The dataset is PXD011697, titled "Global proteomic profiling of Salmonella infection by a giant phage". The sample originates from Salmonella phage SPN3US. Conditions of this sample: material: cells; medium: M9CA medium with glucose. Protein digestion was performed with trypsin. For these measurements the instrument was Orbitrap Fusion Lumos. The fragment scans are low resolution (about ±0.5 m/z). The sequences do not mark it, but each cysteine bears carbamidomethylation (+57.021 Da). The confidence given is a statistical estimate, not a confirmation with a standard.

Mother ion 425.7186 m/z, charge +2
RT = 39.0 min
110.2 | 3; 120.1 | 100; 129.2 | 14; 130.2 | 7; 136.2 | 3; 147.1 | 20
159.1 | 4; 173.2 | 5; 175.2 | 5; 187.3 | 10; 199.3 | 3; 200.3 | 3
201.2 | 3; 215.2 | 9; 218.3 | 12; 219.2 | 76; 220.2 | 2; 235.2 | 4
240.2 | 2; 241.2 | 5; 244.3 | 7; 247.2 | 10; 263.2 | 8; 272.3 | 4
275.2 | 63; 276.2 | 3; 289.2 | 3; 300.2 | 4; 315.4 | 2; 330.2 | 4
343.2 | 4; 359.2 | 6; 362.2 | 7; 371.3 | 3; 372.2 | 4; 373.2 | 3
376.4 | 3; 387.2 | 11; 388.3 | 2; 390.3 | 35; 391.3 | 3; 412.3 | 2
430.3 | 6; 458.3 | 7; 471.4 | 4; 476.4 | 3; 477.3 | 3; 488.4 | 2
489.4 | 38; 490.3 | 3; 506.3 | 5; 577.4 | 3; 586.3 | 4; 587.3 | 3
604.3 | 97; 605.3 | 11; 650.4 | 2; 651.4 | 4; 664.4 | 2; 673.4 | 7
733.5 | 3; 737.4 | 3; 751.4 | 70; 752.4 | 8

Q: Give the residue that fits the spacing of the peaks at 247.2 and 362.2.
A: Spacing 115.0 -> aspartate (D), residue mass 115.0.

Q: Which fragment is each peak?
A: 120.1 -> immonium F; 604.3 -> y6; 219.2 -> a2; 751.4 -> y7; 275.2 -> y3; 489.4 -> y5; 390.3 -> y4; 147.1 -> y1; 129.2 -> y1-H2O; 218.3 -> y2; 605.3 -> y6 13C; 247.2 -> b2; 752.4 -> y7 13C; 362.2 -> b3; 586.3 -> y6-H2O; 372.2 -> y4-H2O; 471.4 -> y5-H2O; 391.3 -> y4 13C; 733.5 -> y7-H2O; 490.3 -> y5 13C

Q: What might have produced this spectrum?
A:
1. VFDVDGAK	secure, 99%